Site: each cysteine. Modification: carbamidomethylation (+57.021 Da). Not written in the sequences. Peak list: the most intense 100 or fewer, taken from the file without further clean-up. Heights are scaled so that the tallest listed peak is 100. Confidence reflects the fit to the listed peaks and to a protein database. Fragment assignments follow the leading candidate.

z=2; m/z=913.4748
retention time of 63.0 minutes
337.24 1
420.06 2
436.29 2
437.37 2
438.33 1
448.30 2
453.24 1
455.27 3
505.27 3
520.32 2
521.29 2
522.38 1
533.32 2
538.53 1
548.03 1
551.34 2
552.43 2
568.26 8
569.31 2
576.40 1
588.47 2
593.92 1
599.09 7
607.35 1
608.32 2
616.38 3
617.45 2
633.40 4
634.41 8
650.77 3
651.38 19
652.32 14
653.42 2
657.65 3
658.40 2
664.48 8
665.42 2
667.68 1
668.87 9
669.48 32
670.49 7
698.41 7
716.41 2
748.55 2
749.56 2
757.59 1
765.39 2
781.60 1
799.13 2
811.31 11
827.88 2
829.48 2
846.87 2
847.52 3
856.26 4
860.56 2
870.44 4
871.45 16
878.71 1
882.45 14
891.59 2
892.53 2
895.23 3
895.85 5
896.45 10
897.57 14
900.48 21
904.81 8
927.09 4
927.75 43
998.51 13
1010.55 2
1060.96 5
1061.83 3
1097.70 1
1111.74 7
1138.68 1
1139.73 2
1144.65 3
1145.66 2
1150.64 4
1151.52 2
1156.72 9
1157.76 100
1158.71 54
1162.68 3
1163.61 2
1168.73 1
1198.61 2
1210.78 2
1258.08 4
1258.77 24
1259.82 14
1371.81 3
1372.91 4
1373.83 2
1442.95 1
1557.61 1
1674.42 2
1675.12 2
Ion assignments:
437.37  b5-H2O
455.27  b5
568.26  b6
569.31  b6 M+1
651.38  b7-H2O
664.48  y5
665.42  y5 M+1
669.48  b7
670.49  b7 M+1
765.39  y6
856.26  y16(2+)
1139.73  y10-H2O
1144.65  b12-H2O
1157.76  y10
1158.71  y10 M+1
1162.68  b12
1163.61  b12 M+1
1258.77  y11
Sequences that fit: {"DGPNALTPPPTTPEWVK(+6.02)": "99%"}
Mods: a heavy SILAC label on K17 | Chemical formula: C77[13C]6H126N20O26 | Theoretical neutral mass: 1824.9353 Da | Intensity explained: 43% | Backbone bonds with an ion: 6 of 16 | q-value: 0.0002 | Neutral mass: 1824.935 Da

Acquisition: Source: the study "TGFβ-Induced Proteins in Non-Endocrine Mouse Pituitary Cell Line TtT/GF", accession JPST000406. The sample was prepared from Mus musculus. Proteins were cut into peptides with trypsin. Instrument of acquisition: LTQ Orbitrap. Low-resolution MS/MS; allow 0.5 m/z on fragment masses.